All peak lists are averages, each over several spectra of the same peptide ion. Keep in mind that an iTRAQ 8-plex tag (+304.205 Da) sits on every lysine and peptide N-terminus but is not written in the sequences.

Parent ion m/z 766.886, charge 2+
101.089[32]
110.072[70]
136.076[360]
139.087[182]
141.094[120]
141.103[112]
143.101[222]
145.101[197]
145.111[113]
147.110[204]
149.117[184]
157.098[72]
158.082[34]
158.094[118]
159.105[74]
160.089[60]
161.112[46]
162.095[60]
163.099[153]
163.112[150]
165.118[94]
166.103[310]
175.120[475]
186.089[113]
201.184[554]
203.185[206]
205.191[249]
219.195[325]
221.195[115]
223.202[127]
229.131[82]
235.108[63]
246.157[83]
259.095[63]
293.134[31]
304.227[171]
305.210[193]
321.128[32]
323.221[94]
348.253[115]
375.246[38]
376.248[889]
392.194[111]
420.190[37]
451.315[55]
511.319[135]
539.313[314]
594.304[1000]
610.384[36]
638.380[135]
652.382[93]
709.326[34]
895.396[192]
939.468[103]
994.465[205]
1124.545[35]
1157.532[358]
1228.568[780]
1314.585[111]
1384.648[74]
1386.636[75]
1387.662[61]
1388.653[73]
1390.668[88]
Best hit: AYVEGDGQYAR, probability 99%
Modifications: only the fixed ones
Source protein: Malate dehydrogenase (mdh, P61889)
Protein's organism: Escherichia coli
Stretches of unproven order: E4-G5, G7-Q8
Peaks accounted for: 136.076 = imm. Y | 158.094 = y1-NH3 | 175.120 = y1 | 186.089 = int GQ | 229.131 = y2-NH3 | 235.108 = int YA | 246.157 = y2 | 305.210 = cleaved tag | 348.253 = a1 | 376.248 = b1 | 392.194 = y3-NH3 | 420.190 = int GQYA | 511.319 = a2 | 539.313 = b2 | 594.304 = y5 | 610.384 = a3 | 638.380 = b3 | 709.326 = y6 | 895.396 = y8 | 939.468 = b6 | 994.465 = y9 | 1124.545 = b8 | 1157.532 = y10

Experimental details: The sample comes from Escherichia coli. Frag. method: HCD.